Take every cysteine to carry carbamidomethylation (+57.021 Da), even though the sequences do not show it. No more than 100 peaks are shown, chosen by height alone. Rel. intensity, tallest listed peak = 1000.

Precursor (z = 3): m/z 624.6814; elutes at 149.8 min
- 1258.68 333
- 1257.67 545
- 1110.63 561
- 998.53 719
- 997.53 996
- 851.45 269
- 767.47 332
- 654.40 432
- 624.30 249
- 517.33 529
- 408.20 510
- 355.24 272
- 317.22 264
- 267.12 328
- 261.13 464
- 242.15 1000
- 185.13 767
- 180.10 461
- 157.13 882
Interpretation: IAGLLM(ox)FIN(deam)DIHSLGLK
Probability correct: 0.95
Elemental formula: C86H142N20O24S
Error: -0.2 ppm
Intensity explained: 87%
Backbone bonds with an ion: 10 of 16
Protein match: ABC-type transporter, periplasmic component (Rmet_3518, Q1LHI6)
Protein positions: 252-268
Protein's organism: Cupriavidus metallidurans
Order not shown by the fragments: I1-A2, L5-M6, N9-D10, S13-L14, G15-K17
Explained peaks:
242.15	b3+
997.53	y9+
157.13	a2+
185.13	b2+
998.53	y9+ M+1
1110.63	y10+
1257.67	y11+
517.33	y5+
408.20	int. LM(ox)F
261.13	int. LM(ox)
654.40	y6+
1258.68	y11+ M+1
767.47	y7+
355.24	b4+
317.22	y3+

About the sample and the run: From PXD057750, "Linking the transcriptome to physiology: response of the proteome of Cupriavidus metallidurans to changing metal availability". Source species: Cupriavidus metallidurans CH34. Recorded for this sample: medium: Tris-buffered mineral salt medium with sodium gluconate. The peptides come from proteins digested with trypsin. How were the spectra acquired? On Orbitrap Exploris 480, using HCD.